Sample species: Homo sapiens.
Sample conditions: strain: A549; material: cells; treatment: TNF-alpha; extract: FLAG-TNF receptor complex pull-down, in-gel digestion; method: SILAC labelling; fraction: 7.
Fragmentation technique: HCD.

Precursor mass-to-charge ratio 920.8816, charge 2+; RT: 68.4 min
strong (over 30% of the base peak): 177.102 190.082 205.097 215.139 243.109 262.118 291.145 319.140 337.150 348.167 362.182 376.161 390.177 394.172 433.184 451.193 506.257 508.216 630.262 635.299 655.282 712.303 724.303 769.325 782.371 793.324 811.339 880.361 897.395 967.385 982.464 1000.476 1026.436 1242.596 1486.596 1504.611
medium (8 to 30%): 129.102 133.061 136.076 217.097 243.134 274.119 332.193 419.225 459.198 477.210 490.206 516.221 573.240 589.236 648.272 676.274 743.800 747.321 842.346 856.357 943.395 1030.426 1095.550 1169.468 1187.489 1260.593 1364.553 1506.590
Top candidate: GFGGASGGGYSSSGGFGGGFGGG
Confidence in the match: very strong
Modifications: none | Chemical formula: C79H105N23O29 | Calculated monoisotopic mass: 1839.7449 Da | Explained intensity: 60% | Organism: Homo sapiens | Precursor neutral mass: 1839.749 Da | Order not fixed by the main ion series: G1-F2
Fragment ions: b(2) 205.097, y(7) 508.216, y(3) 190.082, y(4) 337.150, b(4) 319.140, a(4) 291.145, b(3) 262.118, b(11)-H2O 880.361, b(10)-H2O 793.324, a(2) 177.102, y(5) 394.172, b(10) 811.339, b(5) 390.177, a(5) 362.182, b(19) 1504.611, y(8) 655.282, y(6) 451.193, y(10) 769.325, b(19)-H2O 1486.596, b(12)-H2O 967.385, y(9) 712.303, b(9)-H2O 630.262, Y immonium 136.076, b(6)-H2O 459.198, y(12) 943.395, y(13) 1030.426, y(11) 856.357, b(8)-H2O 573.240, y(2) 133.061, b(7)-H2O 516.221, b(6) 477.210, b(9) 648.272, y(17) 1364.553